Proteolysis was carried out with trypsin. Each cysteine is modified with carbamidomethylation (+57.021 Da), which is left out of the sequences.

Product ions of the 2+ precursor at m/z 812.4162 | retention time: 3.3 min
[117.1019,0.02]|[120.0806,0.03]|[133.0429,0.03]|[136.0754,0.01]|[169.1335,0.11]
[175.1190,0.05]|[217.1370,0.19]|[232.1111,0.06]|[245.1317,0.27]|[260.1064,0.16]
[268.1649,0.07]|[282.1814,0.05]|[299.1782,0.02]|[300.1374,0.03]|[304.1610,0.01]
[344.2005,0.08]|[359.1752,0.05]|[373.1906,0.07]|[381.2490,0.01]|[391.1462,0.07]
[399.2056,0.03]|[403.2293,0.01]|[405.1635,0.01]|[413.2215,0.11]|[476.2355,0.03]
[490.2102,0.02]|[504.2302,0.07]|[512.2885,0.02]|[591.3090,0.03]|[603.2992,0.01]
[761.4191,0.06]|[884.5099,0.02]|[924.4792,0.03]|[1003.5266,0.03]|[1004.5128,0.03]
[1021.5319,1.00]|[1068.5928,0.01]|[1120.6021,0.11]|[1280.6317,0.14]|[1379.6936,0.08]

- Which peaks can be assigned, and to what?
  immonium C(cam) 133.0429
immonium Y 136.0754
y(1) 175.1190
a(2) 217.1370
int(VC-CO) 232.1111
b(2) 245.1317
int(VC) 260.1064
y(2) 304.1610
b(3) 344.2005
int(VCV) 359.1752
int(MVC) 391.1462
y(3) 403.2293
a(4) 476.2355
b(4) 504.2302
y(5) 591.3090
b(5) 603.2992
y(7) 761.4191
y(8) 924.4792
y(9)-H2O 1003.5266
y(9)-NH3 1004.5128
y(9) 1021.5319
y(10) 1120.6021
y(11) 1280.6317
y(12) 1379.6936

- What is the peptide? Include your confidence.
  IMVCVPYGLTSVER
Estimated confidence: 99%
Alternatives: none

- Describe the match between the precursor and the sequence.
  Theoretical m/z = 812.4153, thus error = +1.1 ppm.

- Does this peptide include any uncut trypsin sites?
  No missed sites.